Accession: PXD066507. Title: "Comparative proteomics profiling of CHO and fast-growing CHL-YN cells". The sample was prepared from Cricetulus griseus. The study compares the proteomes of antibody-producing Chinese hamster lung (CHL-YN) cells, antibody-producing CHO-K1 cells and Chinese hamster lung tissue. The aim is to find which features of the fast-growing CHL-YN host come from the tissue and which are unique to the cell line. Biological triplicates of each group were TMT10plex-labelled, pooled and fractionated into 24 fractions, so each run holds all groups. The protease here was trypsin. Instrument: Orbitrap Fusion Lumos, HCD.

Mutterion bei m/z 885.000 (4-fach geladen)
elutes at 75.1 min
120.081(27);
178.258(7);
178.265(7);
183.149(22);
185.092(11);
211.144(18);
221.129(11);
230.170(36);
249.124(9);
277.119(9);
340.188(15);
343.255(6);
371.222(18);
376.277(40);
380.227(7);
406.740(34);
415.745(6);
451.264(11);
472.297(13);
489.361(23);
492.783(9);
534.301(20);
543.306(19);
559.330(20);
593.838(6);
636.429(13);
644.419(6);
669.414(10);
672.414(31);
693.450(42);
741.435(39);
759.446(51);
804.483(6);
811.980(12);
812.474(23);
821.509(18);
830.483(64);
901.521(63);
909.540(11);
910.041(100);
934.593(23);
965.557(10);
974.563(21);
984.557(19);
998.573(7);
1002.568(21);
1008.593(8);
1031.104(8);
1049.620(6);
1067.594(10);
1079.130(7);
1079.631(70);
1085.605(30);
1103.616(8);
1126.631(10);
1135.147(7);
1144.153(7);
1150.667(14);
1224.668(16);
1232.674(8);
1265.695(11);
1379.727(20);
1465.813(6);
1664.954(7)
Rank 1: (tmt)-LESLSAATTFEPLEPVK(tmt)DTDIQGFLK(tmt) (prob. 0.99)
Molecular formula: C153[13C]12H265N32[15N]3O49
Intensity explained: 81%
Fragment assignments: F immonium = 120.08, internal PL-CO = 183.15, internal PL = 211.14, internal TF-CO = 221.13, tag ion = 230.17, internal TF = 249.12, internal FE = 277.12, internal EPL = 340.19, b1 = 343.26, y1 = 376.28, b2 = 472.30, y2 = 489.36, b3 = 559.33, y3 = 636.43, a4 = 644.42, internal PVK(tmt)D = 669.41, b4 = 672.41, y4 = 693.45, b5-H2O = 741.44, b5 = 759.45, y5-NH3 = 804.48, y10^2 = 811.98, b6-H2O = 812.47, y5 = 821.51, b6 = 830.48, b7 = 901.52, y12^2 = 910.04, y6 = 934.59, y13-H2O^2 = 965.56, y13^2 = 974.56, b8-H2O = 984.56, b8 = 1002.57, y14^2 = 1031.10, y7 = 1049.62, y15^2 = 1079.63, b9-H2O = 1085.61, b9 = 1103.62, y16-H2O^2 = 1135.15, y16^2 = 1144.15, y8 = 1150.67, b10-H2O = 1232.67, y9 = 1265.70, b11 = 1379.73